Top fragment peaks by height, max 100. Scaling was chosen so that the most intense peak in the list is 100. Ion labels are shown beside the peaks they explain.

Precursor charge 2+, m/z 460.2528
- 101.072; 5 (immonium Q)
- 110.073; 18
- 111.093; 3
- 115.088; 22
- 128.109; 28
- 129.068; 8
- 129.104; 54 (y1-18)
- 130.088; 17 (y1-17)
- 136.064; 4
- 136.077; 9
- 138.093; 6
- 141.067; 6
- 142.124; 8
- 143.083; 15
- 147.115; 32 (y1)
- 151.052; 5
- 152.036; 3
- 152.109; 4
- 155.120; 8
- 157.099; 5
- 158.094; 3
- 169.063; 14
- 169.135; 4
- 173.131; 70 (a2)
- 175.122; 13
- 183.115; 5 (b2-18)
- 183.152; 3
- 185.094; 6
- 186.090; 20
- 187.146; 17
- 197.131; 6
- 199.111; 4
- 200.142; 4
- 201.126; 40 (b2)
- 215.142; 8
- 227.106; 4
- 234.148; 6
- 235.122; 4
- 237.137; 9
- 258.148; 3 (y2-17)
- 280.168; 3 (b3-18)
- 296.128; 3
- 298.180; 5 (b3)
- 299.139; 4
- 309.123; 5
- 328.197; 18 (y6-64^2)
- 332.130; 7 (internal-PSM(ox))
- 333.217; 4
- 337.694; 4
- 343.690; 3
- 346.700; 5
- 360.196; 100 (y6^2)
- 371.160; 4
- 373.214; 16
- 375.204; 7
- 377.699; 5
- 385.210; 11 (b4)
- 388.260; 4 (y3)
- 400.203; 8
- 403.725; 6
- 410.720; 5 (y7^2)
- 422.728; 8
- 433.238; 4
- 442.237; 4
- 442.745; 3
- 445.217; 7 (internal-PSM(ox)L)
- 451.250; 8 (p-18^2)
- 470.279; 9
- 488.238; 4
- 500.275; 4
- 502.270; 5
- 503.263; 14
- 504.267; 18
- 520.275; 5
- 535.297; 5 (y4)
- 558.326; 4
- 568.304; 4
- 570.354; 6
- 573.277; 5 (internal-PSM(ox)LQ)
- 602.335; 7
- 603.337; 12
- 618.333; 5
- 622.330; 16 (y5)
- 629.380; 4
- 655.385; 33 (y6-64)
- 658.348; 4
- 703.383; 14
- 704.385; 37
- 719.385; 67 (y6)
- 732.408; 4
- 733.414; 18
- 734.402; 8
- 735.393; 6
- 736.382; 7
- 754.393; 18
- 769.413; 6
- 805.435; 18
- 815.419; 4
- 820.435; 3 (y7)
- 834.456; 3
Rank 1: VTPSM(ox)LQK
Estimated confidence: 90%
Other possibilities: n/a
Mods: oxidation on M5
Calculated monoisotopic mass: 918.4845 Da
Backbone bonds with an ion: 6 of 7
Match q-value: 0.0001
Precursor neutral mass: 918.491 Da
Another precursor seems to contribute: LTTVQAER [z=2] - y1 175.122; b2 215.142; y3 375.204; y4 503.263; y5 602.335; y6 703.383

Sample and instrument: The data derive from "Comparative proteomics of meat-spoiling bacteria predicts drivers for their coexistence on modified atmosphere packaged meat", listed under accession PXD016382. Conditions of this sample: material: bacterial cells; medium: meat simulation medium; time: exponential growth phase. Protein cleavage by trypsin. Run on Q Exactive HF-X, fragmented with HCD.